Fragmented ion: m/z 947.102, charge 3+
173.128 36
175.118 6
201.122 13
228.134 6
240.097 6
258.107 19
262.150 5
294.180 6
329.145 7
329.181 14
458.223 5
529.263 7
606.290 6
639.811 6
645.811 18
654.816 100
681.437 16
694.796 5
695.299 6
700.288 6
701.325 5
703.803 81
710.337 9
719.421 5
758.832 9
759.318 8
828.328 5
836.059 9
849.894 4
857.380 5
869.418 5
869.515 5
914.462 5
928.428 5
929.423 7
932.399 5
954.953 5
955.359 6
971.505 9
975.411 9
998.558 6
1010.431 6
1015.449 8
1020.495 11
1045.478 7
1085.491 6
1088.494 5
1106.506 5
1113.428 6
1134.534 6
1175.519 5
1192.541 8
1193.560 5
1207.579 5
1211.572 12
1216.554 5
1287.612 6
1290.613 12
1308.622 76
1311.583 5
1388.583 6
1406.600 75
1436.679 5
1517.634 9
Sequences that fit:
- TVQEASSNDLFLQPPVSASNTS(+79.97)HSSR: uncertain
- TVQEASSNDLFLQPPVSAS(+79.97)NTSHSSR: outside chance
- TVQEASSNDLFLQPPVSASNT(+79.97)SHSSR: outside chance
- TVQEASSNDLFLQPPVSASNTSHS(+79.97)SR: outside chance
Observed mass: 2838.284 Da
Interpreted peaks (first sequence): 173.128 = a2; 175.118 = y1; 201.122 = b2; 228.134 = int. VQ; 240.097 = int. QE-18; 258.107 = int. QE; 262.150 = y2; 294.180 = int. PPV; 329.145 = int. QEA; 329.181 = b3; 458.223 = b4; 529.263 = b5; 606.290 = y12-98^2; 654.816 = y13-98^2; 694.796 = y13-18^2; 695.299 = y13-18^2 13C; 703.803 = y13^2; 758.832 = y14-18^2; 759.318 = y14-17^2; 857.380 = y8-98; 928.428 = y9-98; 932.399 = b9; 955.359 = y8; 1015.449 = y10-98; 1045.478 = b10; 1113.428 = y10; 1175.519 = b11-17; 1192.541 = b11; 1193.560 = b11 13C; 1211.572 = y12-98; 1287.612 = b12-18; 1308.622 = y13-98; 1311.583 = y24-17^2; 1388.583 = y13-18; 1406.600 = y13; 1436.679 = y14-98; 1517.634 = y14-17

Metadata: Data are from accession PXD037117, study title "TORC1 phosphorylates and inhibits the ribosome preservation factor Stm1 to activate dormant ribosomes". Species in the dataset: Saccharomyces cerevisiae and Homo sapiens. Conditions of this sample: extract: phosphopeptides (Fe(III)-IMAC enrichment). These spectra were measured on Orbitrap Fusion Lumos.